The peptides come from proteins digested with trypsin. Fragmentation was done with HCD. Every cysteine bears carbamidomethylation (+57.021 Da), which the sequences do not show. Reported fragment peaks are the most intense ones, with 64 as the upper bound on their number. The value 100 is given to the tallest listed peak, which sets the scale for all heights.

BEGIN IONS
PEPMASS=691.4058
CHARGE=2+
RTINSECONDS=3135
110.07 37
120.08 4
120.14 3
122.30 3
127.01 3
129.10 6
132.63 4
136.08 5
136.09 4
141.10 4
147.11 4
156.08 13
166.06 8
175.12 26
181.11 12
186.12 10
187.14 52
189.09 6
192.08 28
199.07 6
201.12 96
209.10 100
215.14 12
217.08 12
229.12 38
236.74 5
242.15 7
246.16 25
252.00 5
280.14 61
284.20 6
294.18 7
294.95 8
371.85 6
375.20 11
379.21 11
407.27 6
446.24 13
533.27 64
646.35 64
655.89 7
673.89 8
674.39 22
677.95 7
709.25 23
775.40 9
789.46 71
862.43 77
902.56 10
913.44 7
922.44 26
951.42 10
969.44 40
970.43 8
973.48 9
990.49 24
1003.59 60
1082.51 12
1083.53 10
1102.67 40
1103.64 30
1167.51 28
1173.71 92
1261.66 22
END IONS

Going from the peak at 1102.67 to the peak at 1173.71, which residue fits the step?
The observed gap, 71.04, agrees with the residue mass of alanine (A), 71.04.

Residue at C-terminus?
Arginine (R).

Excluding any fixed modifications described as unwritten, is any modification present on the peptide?
No modifications to list.

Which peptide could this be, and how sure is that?
AHAVTLPQYLIR
Est. probability: 99%

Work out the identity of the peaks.
175.12 [y1] | 789.46 [y6] | 902.56 [y7] | 1003.59 [y8] | 1102.67 [y9] | 1173.71 [y10] | 655.89 [y11^2] | 209.10 [b2] | 280.14 [b3] | 379.21 [b4] | 181.11 [a2] | 110.07 [imm. H] | 136.08 [imm. Y]

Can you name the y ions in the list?
y1, y6, y7, y8, y9, y10 and y11.

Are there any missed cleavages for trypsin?
There are none.